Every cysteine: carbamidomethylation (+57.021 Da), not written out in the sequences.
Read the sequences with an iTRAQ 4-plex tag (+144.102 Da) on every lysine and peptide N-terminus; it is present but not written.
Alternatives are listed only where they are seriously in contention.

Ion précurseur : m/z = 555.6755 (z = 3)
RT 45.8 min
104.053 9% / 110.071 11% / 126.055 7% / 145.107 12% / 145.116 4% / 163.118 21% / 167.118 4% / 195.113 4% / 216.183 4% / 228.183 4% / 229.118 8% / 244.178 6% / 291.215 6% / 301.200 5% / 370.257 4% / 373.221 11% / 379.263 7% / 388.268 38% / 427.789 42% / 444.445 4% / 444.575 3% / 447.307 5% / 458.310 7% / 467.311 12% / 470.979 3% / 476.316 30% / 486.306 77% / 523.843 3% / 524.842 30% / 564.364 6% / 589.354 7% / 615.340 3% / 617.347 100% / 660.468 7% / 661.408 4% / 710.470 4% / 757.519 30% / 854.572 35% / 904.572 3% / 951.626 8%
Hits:
1) VEIMPPPPKPK - almost certain, 99%
Mods: only the fixed ones | Monoisotopic mass: 1664.0061 Da | Mass error: -0.8 ppm | Intensity explained: 82% | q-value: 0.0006 | Protein: Lipoamide acyltransferase component of branched-chain alpha-keto acid dehydrogenase complex, mitochondrial (DBT, P11182) | Location: 223-233 | Organism: Homo sapiens | Residues the ladder does not order: none
Ions assigned: imm. M 104.053, int. PP-CO 167.118, int. PP 195.113, a1 216.183, b1 244.178, y1 291.215, y2-H2O 370.257, b2 373.221, y4 2+ 379.263, y2 388.268, y5 2+ 427.789, a3 458.310, int. PPK 467.311, y6 2+ 476.316, b3 486.306, y7 2+ 524.842, int. PPPK 564.364, a4 589.354, b4 617.347, y3 660.468, y4 757.519, y5 854.572, y6 951.626

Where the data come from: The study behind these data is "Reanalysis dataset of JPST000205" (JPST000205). Source species: Homo sapiens. Sample conditions: strain: HCT116; material: cells; health: colorectal cancer; itraq mix: metastatic clone (116, 117) vs non-metastatic parent clone (114, 115). The digestion used trypsin. Acquired on LTQ Orbitrap Velos.